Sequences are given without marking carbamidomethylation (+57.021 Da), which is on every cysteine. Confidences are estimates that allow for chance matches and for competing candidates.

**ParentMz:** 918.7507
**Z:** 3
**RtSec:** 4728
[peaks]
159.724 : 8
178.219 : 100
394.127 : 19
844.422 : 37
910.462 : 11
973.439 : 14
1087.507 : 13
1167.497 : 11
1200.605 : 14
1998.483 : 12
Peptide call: YDDMAAAMK(gg)NVTELNEPLSNEER (tentative)
Precursor neutral mass: 2753.230 Da
Fragment annotation:
394.127  b3
844.422  y7
1087.507  y9
1200.605  y10

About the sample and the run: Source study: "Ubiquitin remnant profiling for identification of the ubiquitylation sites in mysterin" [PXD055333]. The sample originates from Homo sapiens. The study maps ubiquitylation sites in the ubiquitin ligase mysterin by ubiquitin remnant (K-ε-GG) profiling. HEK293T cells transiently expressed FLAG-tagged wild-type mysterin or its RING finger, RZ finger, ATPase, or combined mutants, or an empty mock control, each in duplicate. Experimental condition: strain: HEK293T; material: cells; genotype: mysterin RING finger and ATPase mutant (H4014N/K2426A/K2775A) overexpression; extract: K-ε-GG ubiquitin remnant peptide enrichment. Proteolysis: trypsin. MS instrument: Orbitrap Fusion Lumos | fragmentation: HCD.